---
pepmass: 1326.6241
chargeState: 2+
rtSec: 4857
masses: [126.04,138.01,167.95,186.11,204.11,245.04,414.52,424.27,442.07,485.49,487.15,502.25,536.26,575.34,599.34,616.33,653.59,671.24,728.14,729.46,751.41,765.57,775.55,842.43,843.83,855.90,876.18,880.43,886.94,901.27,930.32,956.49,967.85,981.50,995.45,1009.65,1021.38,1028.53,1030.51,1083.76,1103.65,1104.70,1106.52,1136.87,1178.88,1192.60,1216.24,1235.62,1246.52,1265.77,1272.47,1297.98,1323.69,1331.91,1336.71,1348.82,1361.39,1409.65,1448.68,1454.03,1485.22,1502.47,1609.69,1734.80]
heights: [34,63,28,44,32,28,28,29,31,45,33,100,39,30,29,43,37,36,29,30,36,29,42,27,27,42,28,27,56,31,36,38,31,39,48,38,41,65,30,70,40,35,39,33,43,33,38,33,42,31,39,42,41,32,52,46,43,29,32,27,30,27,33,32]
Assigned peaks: y5 (502.25), y6 +N (616.33), y7 +L (729.46), y8 +L (842.43), y10 +YT (1106.52), y11 +E (1235.62), y12 +I (1348.82), y20++ (1083.76), b5 (487.15), y6-NH3 (599.34)
Putative peptide: AQATDPDSGPNSYIEYTLLNPSGNK, 90%
Modifications: none | Chemical formula: C114H174N30O43 | Monoisotopic mass: 2651.2351 Da | Precursor mass error: -0.5 ppm | Share of listed intensity explained: 19% | Source protein: Protocadherin Fat 4 (Fat4, Q2PZL6) | Location: 2072-2096 | Protein's organism: Mus musculus | Order not fixed by the main ion series: A1-D5, P6-Y13, Y16-T17, P21-K25

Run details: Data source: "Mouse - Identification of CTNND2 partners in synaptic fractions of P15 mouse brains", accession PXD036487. The sample was obtained from Mus musculus. Proteolysis: trypsin. Instrument: Orbitrap Fusion, HCD. Low-resolution MS/MS; allow 0.5 m/z on fragment masses.